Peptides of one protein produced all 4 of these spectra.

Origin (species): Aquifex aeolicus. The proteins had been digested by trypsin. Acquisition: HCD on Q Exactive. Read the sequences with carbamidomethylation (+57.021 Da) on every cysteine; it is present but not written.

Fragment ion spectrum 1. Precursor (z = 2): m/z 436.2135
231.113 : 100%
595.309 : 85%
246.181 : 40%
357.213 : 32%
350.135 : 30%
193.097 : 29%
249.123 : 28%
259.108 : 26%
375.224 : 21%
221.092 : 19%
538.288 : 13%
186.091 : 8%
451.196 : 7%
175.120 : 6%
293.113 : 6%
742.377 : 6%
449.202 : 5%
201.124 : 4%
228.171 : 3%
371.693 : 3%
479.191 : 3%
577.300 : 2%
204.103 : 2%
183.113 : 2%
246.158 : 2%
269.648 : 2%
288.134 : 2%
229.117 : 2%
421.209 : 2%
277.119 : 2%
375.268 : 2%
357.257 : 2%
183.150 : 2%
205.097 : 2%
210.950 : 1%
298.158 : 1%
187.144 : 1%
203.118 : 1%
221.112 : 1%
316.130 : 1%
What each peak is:
193.10  internal-GY-28
201.12  internal-EV-28
205.10  internal-FG
221.09  internal-GY
228.17  y2-18
229.12  internal-EV
246.18  y2
249.12  a2
259.11  b2-18
269.65  y4^2+
277.12  b2
293.11  internal-YE
298.16  y5^2+
316.13  b3-18
350.14  internal-GYE
357.21  y3-18
371.69  y6^2+
375.22  y3
449.20  internal-GYEV
479.19  b4-18
538.29  y4
577.30  y5-18
595.31  y5
742.38  y6
Candidate: EFGYEVK, probability 99%

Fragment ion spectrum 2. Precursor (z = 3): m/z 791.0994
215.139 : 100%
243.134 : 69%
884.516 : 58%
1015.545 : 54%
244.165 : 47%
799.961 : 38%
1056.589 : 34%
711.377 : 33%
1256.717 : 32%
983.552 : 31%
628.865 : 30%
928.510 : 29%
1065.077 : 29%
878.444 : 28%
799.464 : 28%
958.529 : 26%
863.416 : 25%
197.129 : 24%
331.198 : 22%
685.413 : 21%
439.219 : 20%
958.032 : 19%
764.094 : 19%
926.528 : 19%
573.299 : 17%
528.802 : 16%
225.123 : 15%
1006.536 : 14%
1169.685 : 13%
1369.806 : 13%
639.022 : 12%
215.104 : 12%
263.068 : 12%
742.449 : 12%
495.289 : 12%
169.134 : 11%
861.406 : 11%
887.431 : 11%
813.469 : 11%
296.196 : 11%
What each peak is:
215.10  internal-VD
215.14  a2
225.12  b2-18
243.13  b2
244.17  y2
263.07  internal-DM(+15.99)
331.20  y3
439.22  b4-18
528.80  y10^2+
628.87  y12^2+
685.41  y7
799.46  y15^2+
799.96  y15^2+ iso1
884.52  y17^2+
928.51  y9
958.03  y18^2+
958.53  y18^2+ iso1
983.55  y19-64^2+
1006.54  y19-18^2+
1015.55  y19^2+
1056.59  y10
1065.08  y20^2+
1169.69  y11
1256.72  y12
1369.81  y13
Candidate: ELVDM(+15.99)GIDIISIKDQAGILSPK, probability 99%

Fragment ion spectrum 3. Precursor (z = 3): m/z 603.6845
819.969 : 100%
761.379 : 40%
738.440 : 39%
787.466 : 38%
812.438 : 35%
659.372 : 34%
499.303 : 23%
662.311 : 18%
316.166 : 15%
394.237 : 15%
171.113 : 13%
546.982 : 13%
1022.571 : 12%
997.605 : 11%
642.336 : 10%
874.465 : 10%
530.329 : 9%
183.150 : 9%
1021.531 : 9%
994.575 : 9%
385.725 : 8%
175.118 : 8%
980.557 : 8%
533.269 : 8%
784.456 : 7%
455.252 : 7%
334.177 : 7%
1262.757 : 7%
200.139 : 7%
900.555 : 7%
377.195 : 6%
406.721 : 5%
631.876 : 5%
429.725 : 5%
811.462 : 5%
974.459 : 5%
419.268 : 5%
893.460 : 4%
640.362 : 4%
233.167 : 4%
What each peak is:
171.11  b2
175.12  y1
316.17  b3-18
334.18  b3
377.20  internal-YGR
385.73  y6-17^2+
394.24  y6^2+
406.72  b8^2+
455.25  b9^2+
499.30  y8^2+
530.33  y4
546.98  y14^3+
631.88  y11^2+
640.36  b12^2+
642.34  y5-17
659.37  y5
738.44  y13^2+
787.47  y6
811.46  y14-17^2+
812.44  b8
819.97  y14^2+
900.56  y7
997.61  y8
1022.57  b10
1262.76  y11
Candidate: GLYGRPPAPIKEEIIR, probability 99%
Another precursor seems to contribute: VSFIVETGEAR (2+, m/z 604.32): y5 533.27, y6 662.31, y7 761.38, y8 874.47, y9 1021.53

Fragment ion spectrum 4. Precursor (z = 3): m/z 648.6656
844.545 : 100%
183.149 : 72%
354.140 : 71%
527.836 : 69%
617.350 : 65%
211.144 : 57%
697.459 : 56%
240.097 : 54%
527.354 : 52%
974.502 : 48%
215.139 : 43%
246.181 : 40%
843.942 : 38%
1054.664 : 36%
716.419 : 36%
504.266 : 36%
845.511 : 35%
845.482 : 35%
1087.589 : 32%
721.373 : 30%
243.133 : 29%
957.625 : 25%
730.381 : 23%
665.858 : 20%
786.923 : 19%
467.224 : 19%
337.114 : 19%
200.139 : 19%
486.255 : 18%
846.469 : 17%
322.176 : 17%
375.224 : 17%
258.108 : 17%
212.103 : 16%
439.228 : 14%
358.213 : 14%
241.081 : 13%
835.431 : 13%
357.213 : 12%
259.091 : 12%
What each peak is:
215.14  internal-LE-28
240.10  b2-18
241.08  b2-17
243.13  internal-LE
246.18  y2
258.11  b2
259.09  internal-EE
354.14  b3-18
357.21  y3-18
375.22  y3
467.22  b4-18
486.26  y4-18
504.27  y4
617.35  y5
665.86  y11^2+
716.42  y6
721.37  y12-18^2+
730.38  y12^2+
786.92  y13^2+
835.43  y14-17^2+
843.94  y14^2+
974.50  y8
1087.59  y9
Candidate: EQNLEDKLEEVLEEVK, probability 99%

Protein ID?
Oxaloacetate decarboxylase alpha chain (oadA, O67544).

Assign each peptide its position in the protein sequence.
ELVDMGIDIISIKDQAGILSPK (162-183), EFGYEVK (252-258), EQNLEDKLEEVLEEVK (311-326), GLYGRPPAPIKEEIIR (372-387).

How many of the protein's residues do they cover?
The coverage comes to 61 of 620 residues, or 10%.